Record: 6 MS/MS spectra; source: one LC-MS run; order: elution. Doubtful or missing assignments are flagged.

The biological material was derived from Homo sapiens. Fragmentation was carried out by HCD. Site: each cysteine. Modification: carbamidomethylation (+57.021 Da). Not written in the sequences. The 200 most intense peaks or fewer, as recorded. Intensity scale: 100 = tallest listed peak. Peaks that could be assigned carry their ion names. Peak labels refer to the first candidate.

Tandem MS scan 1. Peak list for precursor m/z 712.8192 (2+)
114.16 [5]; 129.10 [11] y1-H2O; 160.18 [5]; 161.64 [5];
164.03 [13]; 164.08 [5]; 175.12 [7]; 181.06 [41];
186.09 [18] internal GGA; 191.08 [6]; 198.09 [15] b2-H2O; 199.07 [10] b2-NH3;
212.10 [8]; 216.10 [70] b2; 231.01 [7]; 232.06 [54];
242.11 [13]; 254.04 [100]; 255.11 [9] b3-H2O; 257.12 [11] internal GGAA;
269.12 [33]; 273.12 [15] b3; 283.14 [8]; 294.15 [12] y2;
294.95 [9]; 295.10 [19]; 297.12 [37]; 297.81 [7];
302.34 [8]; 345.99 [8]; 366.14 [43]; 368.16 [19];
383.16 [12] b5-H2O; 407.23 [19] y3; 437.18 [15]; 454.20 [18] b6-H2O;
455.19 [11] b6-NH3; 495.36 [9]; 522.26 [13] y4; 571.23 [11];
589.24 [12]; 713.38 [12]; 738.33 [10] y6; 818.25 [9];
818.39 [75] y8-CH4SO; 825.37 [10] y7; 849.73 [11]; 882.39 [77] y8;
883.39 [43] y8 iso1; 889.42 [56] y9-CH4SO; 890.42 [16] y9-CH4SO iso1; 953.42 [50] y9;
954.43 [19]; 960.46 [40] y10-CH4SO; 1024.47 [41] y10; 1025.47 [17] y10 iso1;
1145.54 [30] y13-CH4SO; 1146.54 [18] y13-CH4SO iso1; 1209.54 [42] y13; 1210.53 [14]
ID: SQGGAAAGSSEDLM(ox)K
Reliability: 0.99
Modified residues: oxidation on M14
Chemical formula: C55H93N17O25S
Bond coverage: 10 of 14
Source protein: ADP-ribosylation factor-binding protein GGA1 (GGA1, Q9UJY5)

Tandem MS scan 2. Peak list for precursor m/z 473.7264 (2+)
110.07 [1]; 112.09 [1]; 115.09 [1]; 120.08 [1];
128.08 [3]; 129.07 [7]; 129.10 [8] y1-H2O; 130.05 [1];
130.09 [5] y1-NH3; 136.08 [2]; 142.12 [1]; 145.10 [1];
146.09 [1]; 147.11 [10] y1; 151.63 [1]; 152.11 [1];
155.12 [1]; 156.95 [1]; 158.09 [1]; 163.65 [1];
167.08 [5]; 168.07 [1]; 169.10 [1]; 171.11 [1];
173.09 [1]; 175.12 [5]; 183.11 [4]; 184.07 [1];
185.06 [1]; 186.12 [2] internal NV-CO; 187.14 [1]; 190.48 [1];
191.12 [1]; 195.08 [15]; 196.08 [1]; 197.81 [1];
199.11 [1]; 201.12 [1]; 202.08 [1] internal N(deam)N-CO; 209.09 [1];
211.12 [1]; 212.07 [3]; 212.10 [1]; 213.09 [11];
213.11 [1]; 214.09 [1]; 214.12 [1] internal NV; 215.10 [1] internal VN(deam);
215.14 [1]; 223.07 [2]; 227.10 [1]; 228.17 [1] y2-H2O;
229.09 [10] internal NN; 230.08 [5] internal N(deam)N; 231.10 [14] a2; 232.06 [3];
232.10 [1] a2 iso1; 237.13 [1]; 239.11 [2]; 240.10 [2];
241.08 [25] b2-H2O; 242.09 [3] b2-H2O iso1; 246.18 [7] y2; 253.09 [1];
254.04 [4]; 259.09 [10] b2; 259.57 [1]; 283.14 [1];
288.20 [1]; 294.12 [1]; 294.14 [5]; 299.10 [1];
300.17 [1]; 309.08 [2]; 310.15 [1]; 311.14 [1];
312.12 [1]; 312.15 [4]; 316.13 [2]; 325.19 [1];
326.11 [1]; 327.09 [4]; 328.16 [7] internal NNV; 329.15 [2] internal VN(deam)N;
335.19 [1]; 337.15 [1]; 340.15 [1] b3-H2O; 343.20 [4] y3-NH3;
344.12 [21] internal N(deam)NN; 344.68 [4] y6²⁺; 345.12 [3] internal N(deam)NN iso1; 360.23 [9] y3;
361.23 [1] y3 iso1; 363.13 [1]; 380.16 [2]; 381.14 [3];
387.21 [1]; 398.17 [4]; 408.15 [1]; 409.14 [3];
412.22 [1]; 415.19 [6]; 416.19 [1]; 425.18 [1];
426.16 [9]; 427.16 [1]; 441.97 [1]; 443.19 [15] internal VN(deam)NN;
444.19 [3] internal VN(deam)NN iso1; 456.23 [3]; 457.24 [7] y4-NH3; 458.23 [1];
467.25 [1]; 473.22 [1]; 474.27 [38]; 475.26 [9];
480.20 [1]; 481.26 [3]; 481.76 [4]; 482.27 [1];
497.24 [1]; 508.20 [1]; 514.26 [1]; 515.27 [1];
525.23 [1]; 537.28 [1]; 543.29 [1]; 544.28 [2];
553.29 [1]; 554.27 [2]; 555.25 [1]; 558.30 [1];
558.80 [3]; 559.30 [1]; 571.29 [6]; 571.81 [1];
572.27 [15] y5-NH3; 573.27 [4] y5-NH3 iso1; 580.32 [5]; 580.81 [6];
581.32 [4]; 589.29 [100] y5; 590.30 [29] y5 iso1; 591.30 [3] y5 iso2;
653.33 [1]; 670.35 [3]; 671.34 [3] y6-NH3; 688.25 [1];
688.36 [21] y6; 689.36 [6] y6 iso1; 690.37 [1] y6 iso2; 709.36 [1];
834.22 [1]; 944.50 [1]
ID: EEVN(deam)NNVK
Reliability: 0.60
Also possible: EEVNN(deam)NVK (0.40)
Positional isomers that this scan does not fully resolve.
Source protein: ADP-ribosylation factor-binding protein GGA1 (GGA1, Q9UJY5)

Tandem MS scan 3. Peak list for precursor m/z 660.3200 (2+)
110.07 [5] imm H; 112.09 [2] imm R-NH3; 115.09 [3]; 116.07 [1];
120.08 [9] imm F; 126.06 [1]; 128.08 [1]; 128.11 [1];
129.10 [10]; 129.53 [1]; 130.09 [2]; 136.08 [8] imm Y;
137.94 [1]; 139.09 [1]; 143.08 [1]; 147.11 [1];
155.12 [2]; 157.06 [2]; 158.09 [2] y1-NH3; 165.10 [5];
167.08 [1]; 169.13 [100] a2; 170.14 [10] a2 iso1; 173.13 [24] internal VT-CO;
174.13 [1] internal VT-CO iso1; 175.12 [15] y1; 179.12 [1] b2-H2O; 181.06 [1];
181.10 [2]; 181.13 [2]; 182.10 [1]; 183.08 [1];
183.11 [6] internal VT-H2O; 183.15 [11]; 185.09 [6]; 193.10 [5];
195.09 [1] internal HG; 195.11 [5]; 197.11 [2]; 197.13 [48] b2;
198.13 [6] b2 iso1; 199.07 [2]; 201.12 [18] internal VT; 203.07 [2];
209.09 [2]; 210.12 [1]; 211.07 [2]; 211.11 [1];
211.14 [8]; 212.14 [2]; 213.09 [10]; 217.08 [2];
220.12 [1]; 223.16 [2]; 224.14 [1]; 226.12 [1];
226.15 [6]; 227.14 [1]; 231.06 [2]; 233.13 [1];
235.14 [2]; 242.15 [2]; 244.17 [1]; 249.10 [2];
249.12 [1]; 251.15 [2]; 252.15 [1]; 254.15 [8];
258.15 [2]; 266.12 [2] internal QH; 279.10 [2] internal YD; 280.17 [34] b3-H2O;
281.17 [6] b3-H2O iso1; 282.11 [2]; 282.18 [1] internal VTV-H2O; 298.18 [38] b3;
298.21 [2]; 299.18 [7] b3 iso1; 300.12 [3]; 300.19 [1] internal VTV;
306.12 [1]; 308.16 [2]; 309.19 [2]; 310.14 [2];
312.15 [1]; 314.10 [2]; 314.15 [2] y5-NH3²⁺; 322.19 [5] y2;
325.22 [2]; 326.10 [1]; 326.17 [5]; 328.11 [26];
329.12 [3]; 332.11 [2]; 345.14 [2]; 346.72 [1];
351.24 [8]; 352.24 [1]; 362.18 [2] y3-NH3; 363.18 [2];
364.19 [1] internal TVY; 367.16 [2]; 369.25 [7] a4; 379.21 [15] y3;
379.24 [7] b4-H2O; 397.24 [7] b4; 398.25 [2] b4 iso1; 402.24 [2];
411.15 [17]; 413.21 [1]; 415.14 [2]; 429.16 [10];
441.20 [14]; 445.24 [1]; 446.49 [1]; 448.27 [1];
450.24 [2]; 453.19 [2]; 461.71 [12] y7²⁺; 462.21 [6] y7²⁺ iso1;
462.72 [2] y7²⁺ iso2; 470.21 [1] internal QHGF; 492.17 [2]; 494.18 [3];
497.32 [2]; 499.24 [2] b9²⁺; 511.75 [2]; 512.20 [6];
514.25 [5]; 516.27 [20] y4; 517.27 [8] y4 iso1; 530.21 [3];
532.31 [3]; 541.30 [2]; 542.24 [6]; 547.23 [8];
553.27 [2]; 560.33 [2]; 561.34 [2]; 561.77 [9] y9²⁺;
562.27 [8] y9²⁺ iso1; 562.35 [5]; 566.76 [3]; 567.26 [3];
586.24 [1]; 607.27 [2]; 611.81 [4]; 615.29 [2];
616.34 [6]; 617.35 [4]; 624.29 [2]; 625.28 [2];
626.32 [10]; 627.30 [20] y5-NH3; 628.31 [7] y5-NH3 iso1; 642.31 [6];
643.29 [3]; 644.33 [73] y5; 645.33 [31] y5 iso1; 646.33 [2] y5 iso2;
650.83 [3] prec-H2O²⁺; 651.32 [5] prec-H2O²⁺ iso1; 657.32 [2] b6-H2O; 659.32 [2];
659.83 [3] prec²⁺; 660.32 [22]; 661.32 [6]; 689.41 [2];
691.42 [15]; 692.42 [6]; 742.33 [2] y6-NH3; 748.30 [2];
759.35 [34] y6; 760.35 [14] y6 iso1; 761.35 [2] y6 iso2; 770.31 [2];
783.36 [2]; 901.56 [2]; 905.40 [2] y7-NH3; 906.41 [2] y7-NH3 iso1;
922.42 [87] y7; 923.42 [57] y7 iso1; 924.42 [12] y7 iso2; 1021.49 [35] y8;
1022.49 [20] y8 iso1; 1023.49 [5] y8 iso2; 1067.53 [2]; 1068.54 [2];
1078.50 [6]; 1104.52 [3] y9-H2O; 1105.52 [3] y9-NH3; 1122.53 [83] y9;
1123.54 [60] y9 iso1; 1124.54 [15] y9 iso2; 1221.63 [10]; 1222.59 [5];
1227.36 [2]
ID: PVTVYDQHGFR via the M+1 peak
Reliability: 0.90
Modified residues: none
Chemical formula: C60H87N17O17
Bond coverage: 9 of 10
Source protein: ADP-ribosylation factor-binding protein GGA1 (GGA1, Q9UJY5)

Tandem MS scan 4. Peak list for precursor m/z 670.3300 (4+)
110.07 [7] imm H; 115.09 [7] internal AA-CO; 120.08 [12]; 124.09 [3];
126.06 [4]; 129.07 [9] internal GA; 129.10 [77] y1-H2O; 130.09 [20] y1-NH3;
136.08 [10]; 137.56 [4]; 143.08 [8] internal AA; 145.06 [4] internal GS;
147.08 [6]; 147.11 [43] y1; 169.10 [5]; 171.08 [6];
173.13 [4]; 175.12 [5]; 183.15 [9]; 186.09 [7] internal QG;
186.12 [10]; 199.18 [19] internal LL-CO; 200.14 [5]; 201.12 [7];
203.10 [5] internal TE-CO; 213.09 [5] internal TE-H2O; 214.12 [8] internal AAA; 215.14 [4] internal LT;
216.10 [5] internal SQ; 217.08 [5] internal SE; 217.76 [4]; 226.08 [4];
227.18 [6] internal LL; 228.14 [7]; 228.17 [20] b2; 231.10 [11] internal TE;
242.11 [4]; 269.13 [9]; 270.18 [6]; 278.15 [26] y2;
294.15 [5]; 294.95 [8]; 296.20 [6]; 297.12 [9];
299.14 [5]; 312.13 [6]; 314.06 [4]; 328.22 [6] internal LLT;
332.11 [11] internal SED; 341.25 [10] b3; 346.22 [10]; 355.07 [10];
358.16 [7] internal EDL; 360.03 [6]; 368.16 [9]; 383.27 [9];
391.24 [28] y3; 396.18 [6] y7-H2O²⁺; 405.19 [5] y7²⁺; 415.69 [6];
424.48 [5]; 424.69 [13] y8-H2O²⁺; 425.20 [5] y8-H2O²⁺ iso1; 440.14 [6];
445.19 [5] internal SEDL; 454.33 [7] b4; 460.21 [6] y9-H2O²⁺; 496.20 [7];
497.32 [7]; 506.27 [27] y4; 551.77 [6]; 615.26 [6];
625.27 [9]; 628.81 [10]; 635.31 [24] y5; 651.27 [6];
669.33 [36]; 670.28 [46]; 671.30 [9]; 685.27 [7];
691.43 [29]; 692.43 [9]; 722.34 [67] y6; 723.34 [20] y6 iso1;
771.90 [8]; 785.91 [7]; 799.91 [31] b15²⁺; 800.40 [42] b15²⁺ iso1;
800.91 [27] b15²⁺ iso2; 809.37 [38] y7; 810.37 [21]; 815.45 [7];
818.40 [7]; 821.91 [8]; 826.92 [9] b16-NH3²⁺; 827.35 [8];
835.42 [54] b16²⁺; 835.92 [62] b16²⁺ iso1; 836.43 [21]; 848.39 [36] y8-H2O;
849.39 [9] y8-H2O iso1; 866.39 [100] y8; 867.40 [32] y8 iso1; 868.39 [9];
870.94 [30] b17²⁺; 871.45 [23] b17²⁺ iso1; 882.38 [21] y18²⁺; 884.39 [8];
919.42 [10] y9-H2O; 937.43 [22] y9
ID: VKLLTEMVMSHSQGGAAAGSSEDLMK via the M+1 peak
Reliability: 0.90
Modified residues: none
Chemical formula: C111H189N31O39S3
Bond coverage: 15 of 25
Source protein: ADP-ribosylation factor-binding protein GGA1 (GGA1, Q9UJY5)

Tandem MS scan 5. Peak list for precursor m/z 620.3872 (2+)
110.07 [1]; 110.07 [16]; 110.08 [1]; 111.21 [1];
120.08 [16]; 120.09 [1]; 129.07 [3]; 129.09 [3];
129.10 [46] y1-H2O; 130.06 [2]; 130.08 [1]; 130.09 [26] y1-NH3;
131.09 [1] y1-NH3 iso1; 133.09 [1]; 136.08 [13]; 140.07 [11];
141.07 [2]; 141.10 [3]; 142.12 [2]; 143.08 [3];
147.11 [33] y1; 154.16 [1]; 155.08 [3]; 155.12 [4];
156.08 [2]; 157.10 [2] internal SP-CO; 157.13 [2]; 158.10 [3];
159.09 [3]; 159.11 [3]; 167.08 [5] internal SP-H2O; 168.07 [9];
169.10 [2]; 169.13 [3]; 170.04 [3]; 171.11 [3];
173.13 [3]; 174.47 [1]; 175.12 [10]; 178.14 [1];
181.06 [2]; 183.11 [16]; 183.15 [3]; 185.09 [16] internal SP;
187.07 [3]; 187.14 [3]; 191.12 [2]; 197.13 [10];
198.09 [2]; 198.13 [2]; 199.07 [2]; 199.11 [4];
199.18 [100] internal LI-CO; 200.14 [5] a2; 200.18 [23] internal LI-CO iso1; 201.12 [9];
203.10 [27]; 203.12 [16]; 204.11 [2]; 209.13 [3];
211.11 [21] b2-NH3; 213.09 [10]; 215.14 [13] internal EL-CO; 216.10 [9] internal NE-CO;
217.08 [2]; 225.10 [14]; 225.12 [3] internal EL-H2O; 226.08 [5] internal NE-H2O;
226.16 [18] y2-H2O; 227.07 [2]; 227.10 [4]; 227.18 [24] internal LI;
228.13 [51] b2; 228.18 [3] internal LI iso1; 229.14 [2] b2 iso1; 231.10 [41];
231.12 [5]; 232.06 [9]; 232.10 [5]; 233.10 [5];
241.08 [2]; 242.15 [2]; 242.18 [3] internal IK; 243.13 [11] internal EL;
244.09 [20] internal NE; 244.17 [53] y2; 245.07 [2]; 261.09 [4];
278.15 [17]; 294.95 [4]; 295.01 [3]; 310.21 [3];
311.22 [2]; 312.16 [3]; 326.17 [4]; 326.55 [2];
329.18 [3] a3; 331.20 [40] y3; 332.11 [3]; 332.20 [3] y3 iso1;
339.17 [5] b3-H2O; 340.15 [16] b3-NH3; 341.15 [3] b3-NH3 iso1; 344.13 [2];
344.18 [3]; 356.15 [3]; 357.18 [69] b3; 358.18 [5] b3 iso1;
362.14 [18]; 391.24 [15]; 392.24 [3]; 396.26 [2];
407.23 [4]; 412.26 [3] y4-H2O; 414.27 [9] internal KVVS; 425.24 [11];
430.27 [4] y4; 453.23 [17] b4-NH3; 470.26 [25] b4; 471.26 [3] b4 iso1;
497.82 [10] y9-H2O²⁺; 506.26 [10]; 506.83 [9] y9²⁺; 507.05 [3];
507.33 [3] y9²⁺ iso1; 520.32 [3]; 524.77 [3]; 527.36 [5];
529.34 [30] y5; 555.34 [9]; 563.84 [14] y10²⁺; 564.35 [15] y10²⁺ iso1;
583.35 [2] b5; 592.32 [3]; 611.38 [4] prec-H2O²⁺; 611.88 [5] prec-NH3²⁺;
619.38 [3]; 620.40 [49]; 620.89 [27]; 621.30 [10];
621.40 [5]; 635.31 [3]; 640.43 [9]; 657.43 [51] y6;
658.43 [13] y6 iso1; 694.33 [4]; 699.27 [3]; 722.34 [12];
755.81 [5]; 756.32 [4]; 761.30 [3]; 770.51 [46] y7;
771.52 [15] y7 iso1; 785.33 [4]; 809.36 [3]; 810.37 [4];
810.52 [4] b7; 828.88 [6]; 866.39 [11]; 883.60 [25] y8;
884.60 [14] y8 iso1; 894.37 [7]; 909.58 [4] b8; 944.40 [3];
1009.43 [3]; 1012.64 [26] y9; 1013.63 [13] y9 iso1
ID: LNELIKVVSPK
Reliability: 0.99
Modified residues: none
Chemical formula: C57H102N14O16
Bond coverage: 10 of 10

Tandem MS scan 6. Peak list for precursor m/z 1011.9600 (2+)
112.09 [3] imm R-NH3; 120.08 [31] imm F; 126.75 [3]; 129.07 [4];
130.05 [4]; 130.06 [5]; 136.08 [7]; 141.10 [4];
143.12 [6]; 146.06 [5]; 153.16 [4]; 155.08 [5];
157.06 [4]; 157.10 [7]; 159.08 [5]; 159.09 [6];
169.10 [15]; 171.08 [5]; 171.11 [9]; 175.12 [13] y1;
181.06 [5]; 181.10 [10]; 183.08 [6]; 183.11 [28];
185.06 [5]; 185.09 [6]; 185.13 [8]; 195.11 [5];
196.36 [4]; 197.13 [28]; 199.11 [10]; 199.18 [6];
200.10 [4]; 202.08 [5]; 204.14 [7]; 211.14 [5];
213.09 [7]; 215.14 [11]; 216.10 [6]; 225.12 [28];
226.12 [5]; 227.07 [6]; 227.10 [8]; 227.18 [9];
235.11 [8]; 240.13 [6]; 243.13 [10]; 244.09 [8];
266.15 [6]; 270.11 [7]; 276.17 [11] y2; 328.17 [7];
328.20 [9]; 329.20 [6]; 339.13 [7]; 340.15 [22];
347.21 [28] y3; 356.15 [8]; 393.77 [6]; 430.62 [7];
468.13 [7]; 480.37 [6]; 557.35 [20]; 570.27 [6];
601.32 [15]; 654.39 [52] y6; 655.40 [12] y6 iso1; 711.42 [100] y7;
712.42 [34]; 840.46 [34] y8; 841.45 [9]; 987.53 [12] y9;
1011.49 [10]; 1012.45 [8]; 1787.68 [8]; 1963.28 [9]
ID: FCEQLNEDFEGPPLATR
Reliability: 0.90
Modified residues: only the fixed ones
Chemical formula: C88H131N23O30S
Bond coverage: 7 of 16
Source protein: ADP-ribosylation factor-binding protein GGA1 (GGA1, Q9UJY5)